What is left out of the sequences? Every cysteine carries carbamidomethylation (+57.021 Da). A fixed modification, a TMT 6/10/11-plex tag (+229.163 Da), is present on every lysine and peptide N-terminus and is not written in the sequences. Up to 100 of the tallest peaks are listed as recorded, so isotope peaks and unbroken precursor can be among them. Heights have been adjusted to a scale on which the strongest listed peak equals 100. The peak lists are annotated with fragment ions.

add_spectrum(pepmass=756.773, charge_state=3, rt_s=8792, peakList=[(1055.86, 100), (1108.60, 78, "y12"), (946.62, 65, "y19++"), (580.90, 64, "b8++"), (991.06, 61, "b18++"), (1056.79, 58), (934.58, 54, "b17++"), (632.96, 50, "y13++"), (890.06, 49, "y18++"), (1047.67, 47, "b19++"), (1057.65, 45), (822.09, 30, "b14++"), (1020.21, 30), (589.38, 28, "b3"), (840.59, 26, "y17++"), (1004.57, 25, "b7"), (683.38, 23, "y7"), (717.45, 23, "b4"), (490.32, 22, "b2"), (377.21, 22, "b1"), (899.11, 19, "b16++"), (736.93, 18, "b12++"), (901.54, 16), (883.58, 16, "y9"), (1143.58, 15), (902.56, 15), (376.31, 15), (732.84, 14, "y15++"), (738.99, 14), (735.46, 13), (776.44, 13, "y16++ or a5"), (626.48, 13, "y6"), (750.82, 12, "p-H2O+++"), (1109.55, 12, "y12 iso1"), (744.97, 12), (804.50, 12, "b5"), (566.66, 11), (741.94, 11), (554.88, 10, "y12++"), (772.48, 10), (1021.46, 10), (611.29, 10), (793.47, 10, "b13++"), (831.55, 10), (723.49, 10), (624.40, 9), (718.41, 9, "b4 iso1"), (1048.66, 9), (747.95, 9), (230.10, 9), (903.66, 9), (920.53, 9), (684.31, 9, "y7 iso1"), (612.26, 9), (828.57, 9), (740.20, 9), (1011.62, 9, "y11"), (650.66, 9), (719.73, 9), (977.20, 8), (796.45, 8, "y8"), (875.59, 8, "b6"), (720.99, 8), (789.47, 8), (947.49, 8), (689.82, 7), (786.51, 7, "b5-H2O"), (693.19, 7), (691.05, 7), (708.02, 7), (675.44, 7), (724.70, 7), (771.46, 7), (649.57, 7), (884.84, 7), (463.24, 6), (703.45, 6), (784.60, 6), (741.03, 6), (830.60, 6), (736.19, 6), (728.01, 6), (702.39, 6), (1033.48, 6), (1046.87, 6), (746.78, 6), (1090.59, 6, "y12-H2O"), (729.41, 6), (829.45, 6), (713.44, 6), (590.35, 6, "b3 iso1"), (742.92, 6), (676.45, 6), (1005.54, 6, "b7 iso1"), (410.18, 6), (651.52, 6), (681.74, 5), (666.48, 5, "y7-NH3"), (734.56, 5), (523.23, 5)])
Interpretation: FLVQSAERPGASLGPGALLR
Confidence: secure, 99%
Other candidates: -
PTMs: only the fixed ones; Matched intensity: 55%; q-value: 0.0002; From protein: Fibrosin-1-like protein (FBRSL1, Q9HCM7); Position in protein: 417-436; Stretches of unproven order: G10-A11, P15-G16

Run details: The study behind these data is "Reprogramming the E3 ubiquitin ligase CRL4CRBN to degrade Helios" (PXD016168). Sample from Homo sapiens. Proteins were digested with trypsin. Acquisition details: instrument Orbitrap Fusion Lumos, fragmentation CID. Low-resolution MS/MS; allow 0.5 m/z on fragment masses.